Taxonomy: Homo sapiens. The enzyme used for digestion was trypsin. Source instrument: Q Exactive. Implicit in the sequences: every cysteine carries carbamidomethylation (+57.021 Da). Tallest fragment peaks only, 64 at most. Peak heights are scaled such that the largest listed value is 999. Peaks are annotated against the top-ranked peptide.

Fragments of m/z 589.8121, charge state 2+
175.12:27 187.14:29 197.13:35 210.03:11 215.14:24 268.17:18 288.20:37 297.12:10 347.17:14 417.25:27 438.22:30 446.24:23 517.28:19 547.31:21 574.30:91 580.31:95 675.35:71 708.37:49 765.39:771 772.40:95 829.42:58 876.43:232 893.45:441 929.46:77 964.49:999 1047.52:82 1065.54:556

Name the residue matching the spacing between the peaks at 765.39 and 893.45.
The residue matching the gap of 128.06 is glutamine (Q), residue mass 128.06.

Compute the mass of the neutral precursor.
Multiplying (m/z − 1.00728) by 2 gives a neutral mass of 1177.610 Da.

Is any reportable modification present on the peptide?
No.

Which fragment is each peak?
175.12 y1; 288.20 y2; 417.25 y3; 580.31 y4; 708.37 y5; 765.39 y6; 893.45 y7; 964.49 y8; 1065.54 y9; 215.14 b2; 876.43 y7-NH3; 438.22 y7-H2O 2+; 1047.52 y9-H2O; 197.13 b2-H2O; 268.17 b3-H2O; 187.14 a2

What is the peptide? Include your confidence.
ITAQGQYELR
How sure: 99%
Looks chimeric with: GEQGFM(+15.99)GNTGPTGAVGDR (3+, m/z 589.60): 347.17 y3; 446.24 y4; 517.28 y5; 574.30 y6; 675.35 y7; 772.40 y8; 829.42 y9